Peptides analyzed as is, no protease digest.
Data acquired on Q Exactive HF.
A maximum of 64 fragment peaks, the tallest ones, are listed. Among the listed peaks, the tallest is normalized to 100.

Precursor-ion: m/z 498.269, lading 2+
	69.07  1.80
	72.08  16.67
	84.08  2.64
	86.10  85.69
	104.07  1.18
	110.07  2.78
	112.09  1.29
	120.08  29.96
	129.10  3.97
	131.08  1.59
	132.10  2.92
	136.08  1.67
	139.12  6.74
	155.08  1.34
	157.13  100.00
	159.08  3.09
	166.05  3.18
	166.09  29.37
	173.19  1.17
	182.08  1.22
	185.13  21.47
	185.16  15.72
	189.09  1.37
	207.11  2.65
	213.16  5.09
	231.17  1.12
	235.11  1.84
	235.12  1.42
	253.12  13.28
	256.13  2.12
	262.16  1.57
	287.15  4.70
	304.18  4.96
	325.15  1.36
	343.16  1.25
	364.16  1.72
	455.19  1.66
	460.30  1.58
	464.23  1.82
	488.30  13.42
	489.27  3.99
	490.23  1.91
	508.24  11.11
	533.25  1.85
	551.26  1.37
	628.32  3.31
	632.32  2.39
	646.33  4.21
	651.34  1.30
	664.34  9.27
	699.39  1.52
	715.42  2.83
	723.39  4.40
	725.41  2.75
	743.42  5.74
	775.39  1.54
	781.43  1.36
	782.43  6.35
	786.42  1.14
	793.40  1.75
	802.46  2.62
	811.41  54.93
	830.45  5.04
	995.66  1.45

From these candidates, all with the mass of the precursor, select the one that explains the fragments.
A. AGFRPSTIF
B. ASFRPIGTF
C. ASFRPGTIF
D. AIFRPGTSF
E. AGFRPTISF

Option D.

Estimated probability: 0.99
Interpreted peaks:
157.13	a2
86.10	imm. L/I
811.41	y7
120.08	imm. F
166.09	y1
185.13	b2
488.30	b4
253.12	y2
508.24	y5
664.34	y6
743.42	b7
830.45	b8
304.18	internal FR
646.33	y6-H2O
159.08	internal GT
715.42	a7
725.41	b7-H2O
802.46	a8
256.13	internal PGT
490.23	y5-H2O
235.11	y2-H2O
793.40	y7-H2O
131.08	internal GT-CO
460.30	a4
189.09	internal TS
155.08	internal PG
112.09	imm. R-NH3
343.16	internal PGTS